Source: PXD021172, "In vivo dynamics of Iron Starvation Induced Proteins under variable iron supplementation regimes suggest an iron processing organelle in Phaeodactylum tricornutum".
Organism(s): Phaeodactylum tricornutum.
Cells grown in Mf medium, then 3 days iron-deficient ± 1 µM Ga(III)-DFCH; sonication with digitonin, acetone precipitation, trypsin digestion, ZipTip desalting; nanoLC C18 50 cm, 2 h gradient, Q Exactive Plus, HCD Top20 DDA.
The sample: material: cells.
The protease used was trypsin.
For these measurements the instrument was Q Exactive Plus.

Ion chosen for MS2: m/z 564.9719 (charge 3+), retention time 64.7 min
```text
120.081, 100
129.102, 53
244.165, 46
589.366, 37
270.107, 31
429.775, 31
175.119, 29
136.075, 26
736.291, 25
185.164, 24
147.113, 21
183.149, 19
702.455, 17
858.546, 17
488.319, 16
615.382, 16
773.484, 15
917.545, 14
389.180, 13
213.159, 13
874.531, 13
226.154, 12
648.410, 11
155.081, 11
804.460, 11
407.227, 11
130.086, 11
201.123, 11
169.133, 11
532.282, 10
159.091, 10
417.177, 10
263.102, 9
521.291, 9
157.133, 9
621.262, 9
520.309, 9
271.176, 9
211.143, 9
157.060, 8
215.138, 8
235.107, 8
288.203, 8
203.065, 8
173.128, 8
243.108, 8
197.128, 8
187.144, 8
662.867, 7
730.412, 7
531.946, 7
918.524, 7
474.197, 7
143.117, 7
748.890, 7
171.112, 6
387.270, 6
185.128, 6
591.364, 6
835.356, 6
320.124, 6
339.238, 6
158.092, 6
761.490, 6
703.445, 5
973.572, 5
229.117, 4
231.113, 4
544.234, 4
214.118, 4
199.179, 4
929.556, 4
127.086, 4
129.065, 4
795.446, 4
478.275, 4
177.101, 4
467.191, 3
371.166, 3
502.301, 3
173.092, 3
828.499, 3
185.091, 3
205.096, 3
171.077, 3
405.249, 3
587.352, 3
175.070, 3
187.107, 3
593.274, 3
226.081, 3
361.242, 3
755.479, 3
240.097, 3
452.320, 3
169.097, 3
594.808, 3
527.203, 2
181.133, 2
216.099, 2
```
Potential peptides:
- VPGDFGFDPLKLYPK [0.99]
PTMs: none
Elemental formula: C83H121N17O21
Calculated monoisotopic mass: 1691.8923 Da
From protein: Uncharacterized protein (PTTT1_LOCUS15981, A0A8J9SJA6)
Observed mass: 1691.894 Da
Ion assignments:
147.113 y1 +K
244.165 y2 +P
407.227 y3 +Y
520.309 y4 +L
648.410 y5 +K
761.490 y6 +L
858.546 y7 +P
429.775 y7++
973.572 y8 +D
662.867 y11++ +FGF
748.890 y13++ +GD
531.946 y14+++ +P
197.128 b2 +VP
835.356 b8
129.102 y1-H2O
130.086 y1-NH3
502.301 y4-H2O
169.133 a2
226.154 a3
270.107 int PGD
320.124 int GDF
339.238 int PLK
405.249 int KLY
417.177 int PGDF
452.320 int PLKL
467.191 int DFGF
474.197 int PGDFG
615.382 int PLKLY
621.262 int PGDFGF
120.081 immonium F
136.075 immonium Y
532.282 y14+++ 13C
Likely interfering peptide: SDVNQQFTALTTVLR (3+, m/z 564.97): y1 175.119, b2 203.065, y2 288.203, y3 387.270, y4 488.319, b5 544.234, y5 589.366, y7 773.484, y8 874.531